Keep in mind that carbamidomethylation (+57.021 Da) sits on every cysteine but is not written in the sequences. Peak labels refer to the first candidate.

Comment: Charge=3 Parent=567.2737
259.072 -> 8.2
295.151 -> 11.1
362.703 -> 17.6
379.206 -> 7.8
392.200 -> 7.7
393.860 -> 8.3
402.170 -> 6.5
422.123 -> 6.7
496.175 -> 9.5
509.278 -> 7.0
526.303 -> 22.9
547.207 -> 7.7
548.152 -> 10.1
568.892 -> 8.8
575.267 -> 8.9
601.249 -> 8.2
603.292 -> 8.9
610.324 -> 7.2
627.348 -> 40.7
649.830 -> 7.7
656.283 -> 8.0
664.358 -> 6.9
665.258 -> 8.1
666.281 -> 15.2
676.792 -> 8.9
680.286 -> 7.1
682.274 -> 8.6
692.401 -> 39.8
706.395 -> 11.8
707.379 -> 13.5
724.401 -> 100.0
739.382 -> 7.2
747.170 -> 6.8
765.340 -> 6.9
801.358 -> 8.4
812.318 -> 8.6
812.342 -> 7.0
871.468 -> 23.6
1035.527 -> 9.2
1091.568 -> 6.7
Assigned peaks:
526.303 y_4+
627.348 y_5+
724.401 y_6+
362.703 y_6++
871.468 y_7+
496.175 b_4+
666.281 b_6+
295.151 y_2-NH3+
509.278 y_4-NH3+
610.324 y_5-NH3+
706.395 y_6-H2O+
707.379 y_6-NH3+
812.318 b_7-NH3+
Top hit: FSNM[Oxidation]LGYFPTTIHR
Match probability: 90%
Modifications: oxidation on M4 | Mass error: -11.5 ppm | Intensity explained: 54% | Stretches of unproven order: F1-M4, L5-G6, T11-R14

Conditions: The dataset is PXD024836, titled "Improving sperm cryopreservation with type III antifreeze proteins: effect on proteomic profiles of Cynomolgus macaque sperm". Recorded for this sample: organism: Macaca fascicularis; material: sperm. Protease used: trypsin. Instrument: timsTOF Pro.